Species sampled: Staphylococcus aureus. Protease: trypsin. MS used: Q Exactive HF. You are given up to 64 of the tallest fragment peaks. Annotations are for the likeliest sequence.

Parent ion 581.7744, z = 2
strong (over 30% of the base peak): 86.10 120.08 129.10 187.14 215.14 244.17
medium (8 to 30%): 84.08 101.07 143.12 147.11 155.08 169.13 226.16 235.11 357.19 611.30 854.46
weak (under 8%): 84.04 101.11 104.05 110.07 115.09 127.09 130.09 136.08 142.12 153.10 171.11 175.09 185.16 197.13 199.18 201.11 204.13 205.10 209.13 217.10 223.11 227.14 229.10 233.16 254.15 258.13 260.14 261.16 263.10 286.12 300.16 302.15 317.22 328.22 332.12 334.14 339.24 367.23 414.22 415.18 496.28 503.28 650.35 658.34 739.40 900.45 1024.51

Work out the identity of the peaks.
m/z 147.11: y1 +K
m/z 204.13: y2 +G
m/z 317.22: y3 +L
m/z 503.28: y5 +GE
m/z 650.35: y6 +F
m/z 900.45: y8 +SY
m/z 263.10: b2 +DF
m/z 129.10: y1-H2O
m/z 130.09: y1-NH3
m/z 332.12: b3-H2O
m/z 235.11: a2
m/z 300.16: int GEL
m/z 334.14: int FGE
m/z 84.04: Imm-E-H2O
m/z 84.08: Imm-K-NH3
m/z 86.10: Imm-L/I
m/z 101.11: Imm-K
m/z 120.08: Imm-F
m/z 136.08: Imm-Y

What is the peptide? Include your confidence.
DFSYFGELGK (high)

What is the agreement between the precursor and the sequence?
The theoretical m/z is 581.7744, which gives an error of 0.0 ppm.

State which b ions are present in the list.
b2.